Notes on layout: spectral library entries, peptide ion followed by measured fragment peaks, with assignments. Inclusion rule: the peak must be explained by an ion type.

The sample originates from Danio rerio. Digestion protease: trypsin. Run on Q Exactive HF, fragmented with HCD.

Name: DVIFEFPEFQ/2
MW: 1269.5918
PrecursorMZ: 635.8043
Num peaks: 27
120.081 86 imm F
130.050 48 y1-NH3
147.077 100 y1
185.166 14 internal VI-CO
187.108 74 a2
199.109 10 internal PE-CO
213.160 6 internal VI
215.103 75 b2
227.103 44 internal PE
233.166 12 internal IF-CO
245.131 8 internal FP
261.161 21 internal IF
277.119 36 y2-NH3
294.146 89 y2
300.196 6 a3
328.187 49 b3
374.171 52 internal EFP
390.205 17 internal IFE
424.190 15 internal FEF
475.256 17 b4
502.230 14 y4-H2O
503.213 6 y4-NH3
520.241 92 y4
576.301 6 a5
604.297 16 b5
650.280 7 y5-NH3
667.311 27 y5
Confidence: near certain